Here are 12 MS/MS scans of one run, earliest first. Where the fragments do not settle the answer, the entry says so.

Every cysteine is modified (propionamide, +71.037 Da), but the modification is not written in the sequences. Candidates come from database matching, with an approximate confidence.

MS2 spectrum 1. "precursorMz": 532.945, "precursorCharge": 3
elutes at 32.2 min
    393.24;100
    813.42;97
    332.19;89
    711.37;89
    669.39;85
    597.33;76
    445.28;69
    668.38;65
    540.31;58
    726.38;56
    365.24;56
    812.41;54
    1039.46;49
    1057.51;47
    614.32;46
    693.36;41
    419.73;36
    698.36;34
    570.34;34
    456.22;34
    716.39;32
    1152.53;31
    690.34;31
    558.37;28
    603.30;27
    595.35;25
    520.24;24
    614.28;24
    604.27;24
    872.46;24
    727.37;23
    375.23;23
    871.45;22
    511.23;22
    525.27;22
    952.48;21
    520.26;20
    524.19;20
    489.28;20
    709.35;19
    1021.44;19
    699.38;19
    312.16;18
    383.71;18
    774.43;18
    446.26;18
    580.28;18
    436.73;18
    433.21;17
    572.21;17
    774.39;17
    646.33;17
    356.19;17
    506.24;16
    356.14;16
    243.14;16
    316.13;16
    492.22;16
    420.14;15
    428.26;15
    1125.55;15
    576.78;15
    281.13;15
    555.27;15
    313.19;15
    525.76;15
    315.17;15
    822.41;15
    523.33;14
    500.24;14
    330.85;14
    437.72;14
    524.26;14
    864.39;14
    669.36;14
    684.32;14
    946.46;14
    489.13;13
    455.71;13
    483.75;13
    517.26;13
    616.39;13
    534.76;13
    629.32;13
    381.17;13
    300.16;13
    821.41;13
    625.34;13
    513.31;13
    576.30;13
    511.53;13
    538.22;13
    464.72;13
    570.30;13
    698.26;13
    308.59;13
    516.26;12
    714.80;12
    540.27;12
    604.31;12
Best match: RHVFGESDE(-h2o)LIGQK - 55%; alternatively RHVFGES(-h2o)DELIGQK - 15%; alternatively RHVFGESD(-h2o)ELIGQK - 15%
Assignments (first sequence): b3 at 393.24, y3 at 332.19, y6 at 669.39, b5 at 597.33, y4 at 445.28, b4 at 540.31, b6 at 726.38, a3 at 365.24, b9 at 1039.46, y10 at 1057.51, b10 at 1152.53, y5 at 558.37, b9^2 at 520.24, y8 isotope at 872.46, b3-H2O at 375.23, y8 at 871.45, b9-H2O^2 at 511.23, y10-H2O^2 at 520.26, b6-NH3 at 709.35, b9-H2O at 1021.44, y7-H2O^2 at 383.71, b10^2 at 576.78, y3-NH3 at 315.17, b8-H2O^2 at 455.71, b8^2 at 464.72

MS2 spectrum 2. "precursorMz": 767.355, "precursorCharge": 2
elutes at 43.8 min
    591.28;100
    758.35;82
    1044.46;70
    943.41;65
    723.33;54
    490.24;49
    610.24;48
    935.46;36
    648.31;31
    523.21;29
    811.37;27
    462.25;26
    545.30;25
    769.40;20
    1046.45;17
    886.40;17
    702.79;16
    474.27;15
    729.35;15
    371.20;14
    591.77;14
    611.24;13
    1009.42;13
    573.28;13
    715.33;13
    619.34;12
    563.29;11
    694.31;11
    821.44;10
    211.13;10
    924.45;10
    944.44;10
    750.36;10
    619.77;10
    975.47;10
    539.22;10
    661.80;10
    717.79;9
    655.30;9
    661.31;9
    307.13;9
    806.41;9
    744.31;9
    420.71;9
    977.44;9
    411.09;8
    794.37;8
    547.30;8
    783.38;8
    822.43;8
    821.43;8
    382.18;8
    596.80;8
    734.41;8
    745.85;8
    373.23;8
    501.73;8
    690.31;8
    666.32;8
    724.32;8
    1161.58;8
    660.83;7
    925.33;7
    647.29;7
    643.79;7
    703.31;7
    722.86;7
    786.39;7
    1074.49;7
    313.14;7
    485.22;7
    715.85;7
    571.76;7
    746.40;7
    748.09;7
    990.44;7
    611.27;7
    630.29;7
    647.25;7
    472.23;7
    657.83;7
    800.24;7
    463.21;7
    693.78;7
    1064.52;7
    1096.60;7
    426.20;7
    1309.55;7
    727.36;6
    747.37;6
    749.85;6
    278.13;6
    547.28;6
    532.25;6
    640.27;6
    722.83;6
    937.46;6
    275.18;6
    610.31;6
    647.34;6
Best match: (pyro)-ELAGHTGYLSCCR - 70%
Assignments: b6 at 591.28, parent-H2O^2 at 758.35, y8 at 1044.46, y7 at 943.41, y5 at 723.33, b5 at 490.24, y4 at 610.24, b7 at 648.31, y3 at 523.21, b8 at 811.37, a5 at 462.25, y6 at 886.40, b6-H2O at 573.28, a6 at 563.29, b9 at 924.45, y10^2 at 619.77, y11^2 at 655.30, a8 at 783.38, y12-NH3^2 at 703.31, b5-H2O at 472.23, y7-H2O^2 at 463.21, y11 at 1309.55

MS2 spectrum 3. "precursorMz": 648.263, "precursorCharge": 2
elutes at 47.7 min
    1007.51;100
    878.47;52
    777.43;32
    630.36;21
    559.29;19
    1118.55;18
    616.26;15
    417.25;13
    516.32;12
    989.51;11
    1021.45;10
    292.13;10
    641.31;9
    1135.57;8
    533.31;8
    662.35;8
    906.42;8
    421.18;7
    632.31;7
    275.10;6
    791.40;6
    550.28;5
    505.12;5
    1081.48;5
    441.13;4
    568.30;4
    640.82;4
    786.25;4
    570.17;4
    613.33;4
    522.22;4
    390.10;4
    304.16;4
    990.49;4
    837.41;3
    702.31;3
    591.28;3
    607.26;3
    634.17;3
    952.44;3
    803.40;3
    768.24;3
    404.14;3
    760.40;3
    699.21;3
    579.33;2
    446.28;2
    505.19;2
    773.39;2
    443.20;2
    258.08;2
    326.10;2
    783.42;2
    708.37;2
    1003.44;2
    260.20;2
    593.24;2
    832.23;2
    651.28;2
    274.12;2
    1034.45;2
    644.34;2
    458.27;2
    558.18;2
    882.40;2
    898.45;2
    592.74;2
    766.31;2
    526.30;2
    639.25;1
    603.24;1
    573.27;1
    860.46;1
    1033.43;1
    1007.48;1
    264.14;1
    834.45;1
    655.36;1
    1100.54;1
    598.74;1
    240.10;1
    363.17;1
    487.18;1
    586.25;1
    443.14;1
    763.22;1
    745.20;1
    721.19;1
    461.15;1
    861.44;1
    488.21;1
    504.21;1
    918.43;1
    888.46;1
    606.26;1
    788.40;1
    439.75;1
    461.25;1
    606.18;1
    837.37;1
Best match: (fo)-DMDDEESWIK - 40%
Assignments: y8 at 1021.45, y4 at 533.31, y5 at 662.35, y7 at 906.42, y6 at 791.40, b4 at 505.12, b3 at 390.10, b5 at 634.17, y3 at 446.28, y6-H2O at 773.39, y8-H2O at 1003.44, y2 at 260.20, b7-H2O at 832.23, y5-H2O at 644.34, parent-H2O^2 at 639.25, b6 at 763.22, b6-H2O at 745.20

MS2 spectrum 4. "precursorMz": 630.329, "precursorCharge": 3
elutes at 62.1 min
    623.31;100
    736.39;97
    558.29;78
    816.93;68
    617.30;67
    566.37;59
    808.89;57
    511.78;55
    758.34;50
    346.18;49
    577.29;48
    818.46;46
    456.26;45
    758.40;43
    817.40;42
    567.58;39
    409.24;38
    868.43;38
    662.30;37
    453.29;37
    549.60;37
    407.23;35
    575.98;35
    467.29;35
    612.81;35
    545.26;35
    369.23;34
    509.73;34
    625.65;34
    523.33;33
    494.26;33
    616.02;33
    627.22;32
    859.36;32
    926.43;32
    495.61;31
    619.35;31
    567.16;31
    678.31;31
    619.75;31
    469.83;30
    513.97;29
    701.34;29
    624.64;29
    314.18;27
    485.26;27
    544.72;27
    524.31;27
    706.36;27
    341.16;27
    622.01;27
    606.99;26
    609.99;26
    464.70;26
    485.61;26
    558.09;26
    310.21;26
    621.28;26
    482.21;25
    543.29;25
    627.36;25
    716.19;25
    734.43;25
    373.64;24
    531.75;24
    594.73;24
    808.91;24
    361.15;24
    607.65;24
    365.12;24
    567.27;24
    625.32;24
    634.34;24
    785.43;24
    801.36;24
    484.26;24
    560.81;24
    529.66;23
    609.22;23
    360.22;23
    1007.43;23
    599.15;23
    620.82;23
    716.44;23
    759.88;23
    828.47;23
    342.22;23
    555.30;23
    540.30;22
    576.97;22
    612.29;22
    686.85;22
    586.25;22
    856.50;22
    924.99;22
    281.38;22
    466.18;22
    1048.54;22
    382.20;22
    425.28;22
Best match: AGKPVICAT(-h2o)QMLESM(ox)IK - 85%
Modifications: dehydration on T9 and oxidation on M15
Elemental formula: C81H141N21O24S3
Matched intensity: 22%
Order not fixed by the main ion series: A1-K3, P4-V5, C7-Q10, M15-K17
Assignments: y5 at 623.31, y6 at 736.39, y14^2 at 816.93, b6 at 566.37, b10^2 at 511.78, b11^2 at 577.29, y11^2 at 662.30, b5 at 453.29, y3 at 407.23, y4 at 494.26, parent-NH3^3 at 624.64, internal PVI at 310.21, b12-NH3^2 at 625.32, internal PVIC at 484.26, y13-NH3^2 at 759.88

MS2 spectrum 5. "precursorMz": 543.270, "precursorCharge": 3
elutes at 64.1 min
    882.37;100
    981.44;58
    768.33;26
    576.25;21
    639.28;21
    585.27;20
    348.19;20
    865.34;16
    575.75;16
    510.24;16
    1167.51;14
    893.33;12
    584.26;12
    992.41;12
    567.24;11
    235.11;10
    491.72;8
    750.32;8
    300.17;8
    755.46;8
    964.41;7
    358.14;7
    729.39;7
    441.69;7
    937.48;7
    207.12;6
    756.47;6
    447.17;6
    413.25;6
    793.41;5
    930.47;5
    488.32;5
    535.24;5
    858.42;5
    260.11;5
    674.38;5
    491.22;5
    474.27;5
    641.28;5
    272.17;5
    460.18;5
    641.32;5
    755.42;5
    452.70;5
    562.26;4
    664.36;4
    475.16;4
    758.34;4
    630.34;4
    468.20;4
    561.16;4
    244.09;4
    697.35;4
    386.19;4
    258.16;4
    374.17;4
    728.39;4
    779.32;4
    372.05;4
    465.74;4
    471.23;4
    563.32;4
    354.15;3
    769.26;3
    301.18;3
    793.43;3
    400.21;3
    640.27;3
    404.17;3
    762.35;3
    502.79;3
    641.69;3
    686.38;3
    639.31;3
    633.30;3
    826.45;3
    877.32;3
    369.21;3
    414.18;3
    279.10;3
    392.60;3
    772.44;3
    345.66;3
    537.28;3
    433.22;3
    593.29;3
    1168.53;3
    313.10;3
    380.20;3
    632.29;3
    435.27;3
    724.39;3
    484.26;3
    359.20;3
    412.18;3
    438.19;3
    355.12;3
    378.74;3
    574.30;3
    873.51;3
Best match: SFLIWVNEEDHT(-h2o)R - 45%; alternatively SFLIWVNEED(-h2o)HTR - 40%
Assignments (first sequence): y7 at 882.37, y8 at 981.44, y6 at 768.33, y9-NH3^2 isotope at 576.25, y5 at 639.28, b3 at 348.19, y7-NH3 at 865.34, y9-NH3^2 at 575.75, y4 at 510.24, y9 at 1167.51, y9^2 at 584.26, b2 at 235.11, y6-H2O at 750.32, internal IW at 300.17, y8-NH3 at 964.41, y7^2 at 441.69, a2 at 207.12, internal LIW at 413.25, y8^2 at 491.22, internal IW-CO at 272.17, internal NE at 244.09, y11^2 at 697.35, y2 at 258.16, y10-NH3^2 at 632.29

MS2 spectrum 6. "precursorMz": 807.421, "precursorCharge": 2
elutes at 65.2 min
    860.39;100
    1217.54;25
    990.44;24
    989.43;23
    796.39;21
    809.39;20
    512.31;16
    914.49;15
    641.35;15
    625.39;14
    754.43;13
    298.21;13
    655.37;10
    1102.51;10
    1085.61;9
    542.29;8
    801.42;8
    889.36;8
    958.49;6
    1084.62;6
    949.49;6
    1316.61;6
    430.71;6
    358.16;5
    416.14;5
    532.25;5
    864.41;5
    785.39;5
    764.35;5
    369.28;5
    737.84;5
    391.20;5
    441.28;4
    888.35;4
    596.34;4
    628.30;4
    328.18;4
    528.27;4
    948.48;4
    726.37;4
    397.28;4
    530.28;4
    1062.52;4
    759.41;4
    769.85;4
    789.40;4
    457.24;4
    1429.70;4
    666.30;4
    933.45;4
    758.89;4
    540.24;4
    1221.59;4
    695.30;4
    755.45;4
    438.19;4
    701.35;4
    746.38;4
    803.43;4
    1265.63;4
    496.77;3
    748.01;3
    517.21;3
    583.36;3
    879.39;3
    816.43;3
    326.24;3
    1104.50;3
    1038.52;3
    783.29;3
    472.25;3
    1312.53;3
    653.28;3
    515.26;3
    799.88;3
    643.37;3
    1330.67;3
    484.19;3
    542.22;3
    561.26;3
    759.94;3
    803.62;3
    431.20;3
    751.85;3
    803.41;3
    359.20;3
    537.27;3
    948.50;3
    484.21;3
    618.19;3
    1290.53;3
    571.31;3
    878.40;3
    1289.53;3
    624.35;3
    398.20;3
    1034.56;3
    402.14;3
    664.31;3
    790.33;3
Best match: AILVDLEPGT(-h2o)M(ox)DSVR - 10%; alternatively AILVDLEPGTM(ox)DS(-h2o)VR - 10%; alternatively AILVDLEP(ox)GT(-h2o)MDSVR - 10%; alternatively AILVDLEPGTM(ox)D(-h2o)SVR - 10%
Assignments (first sequence): y8 at 860.39, y11 at 1217.54, y9 isotope at 990.44, y9 at 989.43, y8-CH4SO at 796.39, b5 at 512.31, b6 at 625.39, b7 at 754.43, b3 at 298.21, y10 at 1102.51, y12 at 1316.61, y8^2 at 430.71, internal DLE at 358.16, b4 at 397.28, y13 at 1429.70, internal ILV at 326.24, y10-CH4SO at 1038.52

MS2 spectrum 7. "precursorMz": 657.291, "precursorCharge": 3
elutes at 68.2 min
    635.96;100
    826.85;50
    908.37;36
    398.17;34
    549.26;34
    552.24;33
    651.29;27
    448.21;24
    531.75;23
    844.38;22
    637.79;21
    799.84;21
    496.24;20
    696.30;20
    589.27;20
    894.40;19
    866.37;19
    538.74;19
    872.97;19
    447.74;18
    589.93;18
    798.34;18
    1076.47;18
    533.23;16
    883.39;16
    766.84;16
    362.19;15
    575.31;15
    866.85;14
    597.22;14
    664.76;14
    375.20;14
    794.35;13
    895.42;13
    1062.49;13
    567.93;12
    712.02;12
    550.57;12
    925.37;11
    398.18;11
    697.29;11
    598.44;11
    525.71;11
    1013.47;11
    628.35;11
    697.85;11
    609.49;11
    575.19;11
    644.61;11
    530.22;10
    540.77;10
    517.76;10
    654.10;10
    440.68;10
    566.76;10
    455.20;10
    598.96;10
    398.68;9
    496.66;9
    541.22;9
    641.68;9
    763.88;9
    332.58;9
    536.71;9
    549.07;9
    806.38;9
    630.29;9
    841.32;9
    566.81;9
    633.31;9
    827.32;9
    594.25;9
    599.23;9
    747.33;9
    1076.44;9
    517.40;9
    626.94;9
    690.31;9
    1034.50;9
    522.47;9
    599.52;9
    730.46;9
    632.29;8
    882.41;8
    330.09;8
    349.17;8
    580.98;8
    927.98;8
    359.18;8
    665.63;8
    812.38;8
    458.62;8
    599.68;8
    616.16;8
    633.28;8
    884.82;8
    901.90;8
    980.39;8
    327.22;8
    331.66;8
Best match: GFIGPGIDVPAPDM(ox)STGER plus a calcium ion in place of two protons (+37.947 Da), site not determined - 40%
Assignments: parent-CH4SO^3 at 635.96, y16^2 at 826.85, y8 at 908.37, y5 at 549.26, parent-H2O^3 at 651.29, y8-CH4SO at 844.38, y6 at 696.30, y17^3 at 589.27, b9 at 894.40, y10^2 at 538.74, y15^2 at 798.34, y10 at 1076.47, y17^2 at 883.39, y12^2 at 664.76, b4 at 375.20, b11 at 1062.49, y10-NH3^2 at 530.22, y7-CH4SO at 747.33, a11 at 1034.50

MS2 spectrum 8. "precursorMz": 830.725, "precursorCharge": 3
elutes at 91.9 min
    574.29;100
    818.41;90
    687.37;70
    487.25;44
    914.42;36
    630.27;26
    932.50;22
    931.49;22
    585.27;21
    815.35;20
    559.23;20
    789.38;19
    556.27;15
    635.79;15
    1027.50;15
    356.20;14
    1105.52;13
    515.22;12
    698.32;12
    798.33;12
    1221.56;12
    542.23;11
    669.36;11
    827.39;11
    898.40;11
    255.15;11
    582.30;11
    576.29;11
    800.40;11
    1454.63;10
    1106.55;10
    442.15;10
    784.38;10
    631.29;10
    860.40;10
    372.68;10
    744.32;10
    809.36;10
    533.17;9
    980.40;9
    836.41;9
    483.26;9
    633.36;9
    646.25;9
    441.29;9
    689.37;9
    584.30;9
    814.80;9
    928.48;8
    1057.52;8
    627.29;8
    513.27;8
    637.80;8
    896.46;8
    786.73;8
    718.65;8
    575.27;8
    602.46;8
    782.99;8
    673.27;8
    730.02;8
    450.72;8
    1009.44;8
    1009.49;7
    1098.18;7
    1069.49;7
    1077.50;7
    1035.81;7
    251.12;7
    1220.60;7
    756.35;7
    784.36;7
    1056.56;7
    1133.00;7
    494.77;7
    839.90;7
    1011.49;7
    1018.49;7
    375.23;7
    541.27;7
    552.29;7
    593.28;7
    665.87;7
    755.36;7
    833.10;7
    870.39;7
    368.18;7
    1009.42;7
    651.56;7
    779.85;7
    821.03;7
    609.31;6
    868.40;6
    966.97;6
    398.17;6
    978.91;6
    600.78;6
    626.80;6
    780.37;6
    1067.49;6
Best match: AEGSDVANAVLDGADCIMLSGET(-h2o)AK - 60%; alternatively AEGSDVANAVLDGADCIMLSGE(-h2o)TAK - 30%
Assignments (first sequence): y6 at 574.29, y8 at 818.41, y7 at 687.37, y5 at 487.25, b10 at 914.42, b7 at 630.27, y9 isotope at 932.50, y9 at 931.49, b9 at 815.35, b6 at 559.23, y6-H2O at 556.27, b11 at 1027.50, y10 at 1105.52, b9-NH3 at 798.33, y7-H2O at 669.36, y8-H2O at 800.40, b5-H2O at 442.15, b8 at 744.32, y12-NH3^2 at 637.80, b11-H2O at 1009.49, y15-H2O^2 at 779.85, y15-NH3^2 at 780.37

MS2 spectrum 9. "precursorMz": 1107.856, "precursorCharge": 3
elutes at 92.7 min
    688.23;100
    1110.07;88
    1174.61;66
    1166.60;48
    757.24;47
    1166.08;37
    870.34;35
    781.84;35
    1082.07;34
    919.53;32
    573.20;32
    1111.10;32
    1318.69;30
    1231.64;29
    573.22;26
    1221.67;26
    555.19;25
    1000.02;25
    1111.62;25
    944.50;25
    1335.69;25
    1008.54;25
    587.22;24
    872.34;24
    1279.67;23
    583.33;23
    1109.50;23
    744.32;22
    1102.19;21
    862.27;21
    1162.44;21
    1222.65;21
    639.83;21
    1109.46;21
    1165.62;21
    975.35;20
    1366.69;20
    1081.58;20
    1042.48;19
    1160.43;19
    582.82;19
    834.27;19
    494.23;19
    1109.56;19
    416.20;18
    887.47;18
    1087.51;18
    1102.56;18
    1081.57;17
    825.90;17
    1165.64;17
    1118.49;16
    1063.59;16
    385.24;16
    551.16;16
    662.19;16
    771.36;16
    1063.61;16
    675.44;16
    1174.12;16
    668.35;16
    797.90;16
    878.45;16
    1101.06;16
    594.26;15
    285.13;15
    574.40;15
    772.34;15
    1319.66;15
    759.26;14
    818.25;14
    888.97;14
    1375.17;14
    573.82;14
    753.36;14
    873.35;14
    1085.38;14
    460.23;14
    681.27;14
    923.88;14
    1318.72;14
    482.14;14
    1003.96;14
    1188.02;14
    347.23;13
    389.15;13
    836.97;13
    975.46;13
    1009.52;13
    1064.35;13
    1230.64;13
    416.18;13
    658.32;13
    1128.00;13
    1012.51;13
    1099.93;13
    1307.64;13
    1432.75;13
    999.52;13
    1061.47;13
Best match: EAES(-h2o)CDCLQGFQLTHSLGGGTGSGMGTLLISK - 10%; alternatively E(-h2o)AESCDCLQGFQLTHSLGGGTGSGMGTLLISK - 10%; alternatively E(-h2o)AESCDCLQGFQLTHSLGGGTGSGMGTLLLSK - 10%; alternatively EAE(-h2o)SCDCLQGFQLTHSLGGGTGSGMGTLLISK - 10%
Assignments (first sequence): b6 at 688.23, y23^2 at 1110.07, y22^2 isotope at 1082.07, y9 at 919.53, b5 at 573.20, y15-NH3 at 1318.69, y13 at 1221.67, b5-H2O at 555.19, y21-NH3^2 isotope at 1000.02, y15 at 1335.69, y12^2 isotope at 583.33, parent-NH3^3 at 1102.19, b7 at 862.27, y14^2 at 639.83, b8 at 975.35, y27-NH3^2 at 1366.69, b10 at 1160.43, y12^2 at 582.82, a7 at 834.27, internal CLQ at 416.20, y19^2 at 887.47, y22^2 at 1081.57, y11 at 1063.59, y24^2 at 1174.12, y15^2 at 668.35, y19-H2O^2 at 878.45, y23-H2O^2 at 1101.06, y27^2 at 1375.17, y12-H2O^2 at 573.82, b9-H2O at 1085.38, y3 at 347.23, y25^2 at 1230.64, y21-NH3^2 at 999.52

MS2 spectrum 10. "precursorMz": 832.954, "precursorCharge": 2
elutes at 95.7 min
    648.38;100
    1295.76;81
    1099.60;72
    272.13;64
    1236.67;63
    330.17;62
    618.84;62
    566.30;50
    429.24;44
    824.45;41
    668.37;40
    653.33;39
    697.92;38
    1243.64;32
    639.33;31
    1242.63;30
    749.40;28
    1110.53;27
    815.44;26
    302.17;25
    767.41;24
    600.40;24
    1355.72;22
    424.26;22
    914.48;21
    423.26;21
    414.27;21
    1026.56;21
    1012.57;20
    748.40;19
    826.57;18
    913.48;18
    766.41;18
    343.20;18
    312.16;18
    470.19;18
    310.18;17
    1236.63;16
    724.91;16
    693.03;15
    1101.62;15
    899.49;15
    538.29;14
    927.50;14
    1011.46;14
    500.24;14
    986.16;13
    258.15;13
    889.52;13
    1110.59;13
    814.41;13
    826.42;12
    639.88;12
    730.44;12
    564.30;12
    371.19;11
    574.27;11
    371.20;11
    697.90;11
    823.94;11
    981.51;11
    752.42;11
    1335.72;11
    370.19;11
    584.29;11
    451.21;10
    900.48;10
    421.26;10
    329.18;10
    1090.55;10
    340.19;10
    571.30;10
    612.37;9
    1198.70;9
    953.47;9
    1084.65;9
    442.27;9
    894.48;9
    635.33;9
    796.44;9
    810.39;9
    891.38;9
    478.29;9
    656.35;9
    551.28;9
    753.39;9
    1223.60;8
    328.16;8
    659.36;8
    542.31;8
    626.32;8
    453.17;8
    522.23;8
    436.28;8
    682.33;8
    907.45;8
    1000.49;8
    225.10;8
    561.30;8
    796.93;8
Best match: (fo)-STLVHSLFLTDLYK - 80%; alternatively S(fo)TLVHSLFLTDLYK - 5%
Assignments (first sequence): y9 at 1099.60, y10 at 1236.67, b3 at 330.17, y10^2 at 618.84, b5 at 566.30, b4 at 429.24, y11^2 at 668.37, b6 at 653.33, b11 isotope at 1243.64, y5 at 639.33, b11 at 1242.63, a3 at 302.17, b12 at 1355.72, y3 at 423.26, b9 at 1026.56, y8 at 1012.57, b7-H2O at 748.40, b8 at 913.48, b7 at 766.41, b3-H2O at 312.16, y2 at 310.18, y12^2 at 724.91, y7 at 899.49, y4 at 538.29, b10^2 at 564.30, parent-H2O^2 at 823.94, y6 at 752.42, y11 at 1335.72, y11-H2O^2 at 659.36

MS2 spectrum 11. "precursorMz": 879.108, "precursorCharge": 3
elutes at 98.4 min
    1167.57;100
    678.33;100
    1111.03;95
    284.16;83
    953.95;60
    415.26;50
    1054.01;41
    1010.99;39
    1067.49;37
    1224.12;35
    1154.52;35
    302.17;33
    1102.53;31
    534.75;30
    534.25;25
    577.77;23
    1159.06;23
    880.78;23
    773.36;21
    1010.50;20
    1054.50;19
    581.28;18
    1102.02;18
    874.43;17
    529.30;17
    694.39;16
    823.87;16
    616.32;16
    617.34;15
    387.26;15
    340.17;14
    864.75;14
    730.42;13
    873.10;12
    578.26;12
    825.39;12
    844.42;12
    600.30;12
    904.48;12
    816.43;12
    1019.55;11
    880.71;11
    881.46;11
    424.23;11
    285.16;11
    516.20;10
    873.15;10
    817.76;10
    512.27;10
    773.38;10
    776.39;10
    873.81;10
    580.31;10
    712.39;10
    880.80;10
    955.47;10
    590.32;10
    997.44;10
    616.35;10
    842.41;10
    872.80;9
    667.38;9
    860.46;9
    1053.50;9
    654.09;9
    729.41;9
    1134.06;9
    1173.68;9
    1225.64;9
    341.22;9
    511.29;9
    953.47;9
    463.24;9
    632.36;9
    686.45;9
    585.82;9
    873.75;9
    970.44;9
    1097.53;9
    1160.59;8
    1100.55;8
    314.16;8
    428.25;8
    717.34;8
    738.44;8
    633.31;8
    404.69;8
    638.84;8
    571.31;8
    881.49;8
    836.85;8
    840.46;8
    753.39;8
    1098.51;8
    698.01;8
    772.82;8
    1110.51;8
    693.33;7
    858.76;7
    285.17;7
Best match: STLINSLFLTDLYSPEYPGPS(fo)HR - 70%
Assignments: y20^2 at 1167.57, y6 at 678.33, y19^2 at 1111.03, b3-H2O at 284.16, y16^2 at 953.95, b4 at 415.26, y18^2 at 1054.01, y17^2 isotope at 1010.99, y9 at 1067.49, y21^2 at 1224.12, y10 at 1154.52, b3 at 302.17, y19-NH3^2 at 1102.53, y9^2 isotope at 534.75, y9^2 at 534.25, y10^2 at 577.77, y20-NH3^2 at 1159.06, y13^2 at 773.36, y17^2 at 1010.50, y5 at 581.28, y19-H2O^2 at 1102.02, b5 at 529.30, y14^2 at 823.87, b6 at 616.32, a4 at 387.26, parent-H2O^3 at 873.10, b5-NH3 at 512.27, b7-NH3 at 712.39, b7 at 729.41, internal LIN at 341.22, b5-H2O at 511.29, y8 at 970.44

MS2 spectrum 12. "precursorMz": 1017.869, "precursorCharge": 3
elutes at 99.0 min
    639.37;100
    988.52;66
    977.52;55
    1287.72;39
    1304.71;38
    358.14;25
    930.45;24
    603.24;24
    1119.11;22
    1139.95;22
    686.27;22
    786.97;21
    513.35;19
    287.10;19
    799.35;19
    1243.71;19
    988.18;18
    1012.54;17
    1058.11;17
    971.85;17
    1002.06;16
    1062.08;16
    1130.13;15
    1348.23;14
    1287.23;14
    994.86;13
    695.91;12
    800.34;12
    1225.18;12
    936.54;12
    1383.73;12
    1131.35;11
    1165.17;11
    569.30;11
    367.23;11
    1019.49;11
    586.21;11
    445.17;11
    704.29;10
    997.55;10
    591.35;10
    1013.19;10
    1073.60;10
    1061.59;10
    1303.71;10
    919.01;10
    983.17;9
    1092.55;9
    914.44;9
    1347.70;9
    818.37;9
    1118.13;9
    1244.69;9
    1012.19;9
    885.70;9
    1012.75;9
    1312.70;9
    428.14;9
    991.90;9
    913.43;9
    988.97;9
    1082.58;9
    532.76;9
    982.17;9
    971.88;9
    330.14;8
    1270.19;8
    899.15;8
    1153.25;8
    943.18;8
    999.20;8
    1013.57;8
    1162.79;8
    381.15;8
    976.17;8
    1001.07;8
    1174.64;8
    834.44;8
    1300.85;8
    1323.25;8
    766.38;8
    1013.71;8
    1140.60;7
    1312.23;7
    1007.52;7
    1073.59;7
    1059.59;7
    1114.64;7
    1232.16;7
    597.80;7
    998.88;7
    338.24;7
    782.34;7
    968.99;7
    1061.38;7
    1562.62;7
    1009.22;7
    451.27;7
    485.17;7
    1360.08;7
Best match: no reliable match

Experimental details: The biological material was derived from Homo sapiens. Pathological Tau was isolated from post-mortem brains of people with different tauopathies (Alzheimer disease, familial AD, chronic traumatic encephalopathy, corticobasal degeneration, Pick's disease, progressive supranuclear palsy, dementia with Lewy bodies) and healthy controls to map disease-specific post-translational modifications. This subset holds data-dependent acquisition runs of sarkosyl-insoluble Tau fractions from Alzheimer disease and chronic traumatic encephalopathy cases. Sample conditions: material: cerebral cortex; clinical group: chronic traumatic encephalopathy; extract: sarkosyl-insoluble fraction. The enzyme used for digestion was trypsin. Spectra were acquired on timsTOF Pro.